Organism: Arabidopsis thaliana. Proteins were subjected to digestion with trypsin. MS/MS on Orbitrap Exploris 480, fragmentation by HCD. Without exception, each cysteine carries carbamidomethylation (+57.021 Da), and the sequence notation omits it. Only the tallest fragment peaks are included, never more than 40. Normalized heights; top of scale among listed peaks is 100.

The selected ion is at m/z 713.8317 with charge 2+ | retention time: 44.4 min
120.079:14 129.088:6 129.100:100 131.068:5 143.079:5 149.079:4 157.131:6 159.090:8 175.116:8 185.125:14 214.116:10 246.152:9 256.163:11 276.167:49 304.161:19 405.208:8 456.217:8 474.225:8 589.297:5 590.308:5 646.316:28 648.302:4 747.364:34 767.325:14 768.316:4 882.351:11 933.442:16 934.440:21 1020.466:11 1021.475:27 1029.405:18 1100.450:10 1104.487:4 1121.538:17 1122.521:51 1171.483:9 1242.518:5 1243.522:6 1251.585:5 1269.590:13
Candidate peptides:
1. IAAAAFDYENDAR: secure, 99%
Modified residues: none
Calculated mass: 1425.6525 Da
Explained intensity: 24%
Cleavages seen: 8 of 12
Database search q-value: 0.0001
Measured neutral mass: 1425.649 Da
Residues the ladder does not order: I1-A2, Y8-D11
Explained peaks:
* 120.079 = F immonium
* 157.131 = a2
* 175.116 = y1
* 185.125 = b2
* 214.116 = int. AAA
* 246.152 = y2
* 256.163 = b3
* 767.325 = y6
* 882.351 = y7
* 1029.405 = y8
* 1100.450 = y9
* 1171.483 = y10
* 1242.518 = y11
* 1243.522 = y11 isotope